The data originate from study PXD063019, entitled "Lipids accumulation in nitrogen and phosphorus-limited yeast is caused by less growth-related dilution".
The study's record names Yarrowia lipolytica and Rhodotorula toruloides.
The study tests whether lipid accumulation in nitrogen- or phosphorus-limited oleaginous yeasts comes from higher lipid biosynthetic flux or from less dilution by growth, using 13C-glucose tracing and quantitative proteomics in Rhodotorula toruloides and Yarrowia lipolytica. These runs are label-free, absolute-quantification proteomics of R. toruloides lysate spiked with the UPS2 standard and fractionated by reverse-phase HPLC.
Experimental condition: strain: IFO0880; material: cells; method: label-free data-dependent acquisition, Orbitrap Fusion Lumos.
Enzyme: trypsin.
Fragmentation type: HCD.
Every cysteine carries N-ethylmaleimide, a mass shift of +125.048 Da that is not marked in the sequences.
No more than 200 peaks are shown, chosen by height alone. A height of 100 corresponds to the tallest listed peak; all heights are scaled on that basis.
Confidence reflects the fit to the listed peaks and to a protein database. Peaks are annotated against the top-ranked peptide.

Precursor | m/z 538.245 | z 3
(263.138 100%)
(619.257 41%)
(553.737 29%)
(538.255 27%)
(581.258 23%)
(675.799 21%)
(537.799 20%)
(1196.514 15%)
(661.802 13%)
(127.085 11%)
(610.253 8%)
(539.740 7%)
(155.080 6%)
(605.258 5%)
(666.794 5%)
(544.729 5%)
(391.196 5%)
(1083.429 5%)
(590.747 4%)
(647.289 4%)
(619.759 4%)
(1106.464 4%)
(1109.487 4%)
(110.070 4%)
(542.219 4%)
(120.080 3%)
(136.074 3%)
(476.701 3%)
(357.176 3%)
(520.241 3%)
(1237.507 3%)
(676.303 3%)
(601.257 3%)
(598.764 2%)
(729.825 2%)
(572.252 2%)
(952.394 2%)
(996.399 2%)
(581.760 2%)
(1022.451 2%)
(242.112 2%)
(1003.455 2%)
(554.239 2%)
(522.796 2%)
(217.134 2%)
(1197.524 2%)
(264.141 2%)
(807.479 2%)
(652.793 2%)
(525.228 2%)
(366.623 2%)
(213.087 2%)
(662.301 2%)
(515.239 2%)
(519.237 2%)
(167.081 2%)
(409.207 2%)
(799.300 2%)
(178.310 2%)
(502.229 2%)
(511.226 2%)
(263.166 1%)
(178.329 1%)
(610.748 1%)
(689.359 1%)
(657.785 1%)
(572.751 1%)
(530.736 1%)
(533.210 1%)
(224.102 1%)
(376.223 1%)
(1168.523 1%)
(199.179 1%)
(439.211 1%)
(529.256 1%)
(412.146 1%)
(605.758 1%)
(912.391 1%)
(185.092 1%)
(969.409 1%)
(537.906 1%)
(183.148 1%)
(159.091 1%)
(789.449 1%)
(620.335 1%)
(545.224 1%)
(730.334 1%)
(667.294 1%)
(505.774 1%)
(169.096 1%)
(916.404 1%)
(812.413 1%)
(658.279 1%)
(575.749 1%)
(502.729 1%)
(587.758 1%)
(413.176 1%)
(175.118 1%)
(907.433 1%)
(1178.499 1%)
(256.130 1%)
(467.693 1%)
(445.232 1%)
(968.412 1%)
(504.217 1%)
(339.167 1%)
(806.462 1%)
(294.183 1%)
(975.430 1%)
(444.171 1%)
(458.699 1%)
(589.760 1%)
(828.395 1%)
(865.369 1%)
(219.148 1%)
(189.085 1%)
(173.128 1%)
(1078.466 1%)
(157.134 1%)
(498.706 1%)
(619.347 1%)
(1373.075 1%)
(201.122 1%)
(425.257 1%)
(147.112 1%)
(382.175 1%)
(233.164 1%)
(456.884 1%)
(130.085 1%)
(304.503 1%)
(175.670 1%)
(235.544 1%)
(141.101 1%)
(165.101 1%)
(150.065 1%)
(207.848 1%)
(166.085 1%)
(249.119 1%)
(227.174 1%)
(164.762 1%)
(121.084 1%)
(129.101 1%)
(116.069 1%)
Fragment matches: 110.070 [immonium H]; 120.080 [immonium F]; 121.084 [immonium F isotope]; 127.085 [a2]; 155.080 [b2]; 166.085 [y1]; 167.081 [internal-PS-H2O]; 185.092 [internal-PS]; 224.102 [b3-H2O]; 242.112 [b3]; 263.138 [y2]; 264.141 [y2 isotope]; 376.223 [y3]; 439.211 [internal-MHLG]; 444.171 [b5]; 445.232 [internal-HLGH]; 519.237 [y14 3+]; 544.729 [b11-H2O 2+]; 553.737 [b11 2+]; 554.239 [b11 2+ isotope]; 610.253 [b12-H2O 2+]; 619.257 [b12 2+]; 619.759 [b12 2+ isotope]; 666.794 [b13-H2O 2+]; 667.294 [b13-H2O 2+ isotope]; 675.799 [b13 2+]; 676.303 [b13 2+ isotope]; 729.825 [y13 2+]; 799.300 [b8]; 912.391 [b9]; 969.409 [b10]; 1078.466 [a11]; 1106.464 [b11]; 1237.507 [b12]
Putative peptide: GPSSDSMHLGHMIPF (secure)
Elemental formula: C70H105N19O21S2 | Theoretical neutral mass: 1611.7174 Da | Share of listed intensity explained: 51% | Bonds covered: 11 of 14 | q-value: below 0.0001 | Neutral mass: 1611.713 Da | Specificity: one end was not made by the enzyme